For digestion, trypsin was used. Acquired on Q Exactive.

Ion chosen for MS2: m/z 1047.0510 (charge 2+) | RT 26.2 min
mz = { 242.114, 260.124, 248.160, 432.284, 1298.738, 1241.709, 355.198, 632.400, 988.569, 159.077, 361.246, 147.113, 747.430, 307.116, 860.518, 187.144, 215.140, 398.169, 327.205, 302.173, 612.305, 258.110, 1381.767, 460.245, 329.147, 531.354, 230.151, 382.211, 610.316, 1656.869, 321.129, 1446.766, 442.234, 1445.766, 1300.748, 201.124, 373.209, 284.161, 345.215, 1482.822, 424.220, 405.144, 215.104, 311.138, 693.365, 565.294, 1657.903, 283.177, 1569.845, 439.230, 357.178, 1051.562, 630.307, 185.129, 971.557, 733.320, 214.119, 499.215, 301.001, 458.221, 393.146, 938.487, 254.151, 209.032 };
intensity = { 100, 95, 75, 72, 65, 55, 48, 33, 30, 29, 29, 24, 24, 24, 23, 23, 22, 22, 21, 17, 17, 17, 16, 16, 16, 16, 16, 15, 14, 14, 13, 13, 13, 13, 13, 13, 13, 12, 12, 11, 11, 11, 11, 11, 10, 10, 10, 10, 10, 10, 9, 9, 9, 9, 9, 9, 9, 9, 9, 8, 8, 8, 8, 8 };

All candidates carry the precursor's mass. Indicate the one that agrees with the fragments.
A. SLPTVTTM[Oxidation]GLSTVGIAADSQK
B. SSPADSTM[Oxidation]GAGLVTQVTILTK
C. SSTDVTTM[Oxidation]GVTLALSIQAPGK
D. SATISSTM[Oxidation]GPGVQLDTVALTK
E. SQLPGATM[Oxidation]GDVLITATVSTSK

D, SATISSTM[Oxidation]GPGVQLDTVALTK. For the b and y ions, the match counts are 2 for A, 3 for B, 1 for C, 16 for D and 2 for E.

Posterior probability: 99%
Ions assigned: 147.113 = y1, 159.077 = b2, 185.129 = int. AL, 187.144 = int. TI-CO, 201.124 = int. IS, 215.140 = int. TI, 230.151 = y2-H2O, 242.114 = b3-H2O, 248.160 = y2, 254.151 = int. PGV, 260.124 = b3, 284.161 = int. TIS-H2O, 302.173 = int. TIS, 345.215 = a4, 355.198 = b4-H2O, 357.178 = int. QLD, 361.246 = y3, 373.209 = b4, 382.211 = int. PGVQ, 393.146 = int. STM[Oxidation]G, 432.284 = y4, 442.234 = b5-H2O, 460.245 = b5, 531.354 = y5, 630.307 = b7-H2O, 632.400 = y6, 747.430 = y7, 860.518 = y8, 971.557 = y9-NH3, 988.569 = y9, 1241.709 = y12, 1298.738 = y13, 1381.767 = y14-CH4SO, 1445.766 = y14, 1446.766 = y14 13C, 1482.822 = y15-CH4SO, 1569.845 = y16-CH4SO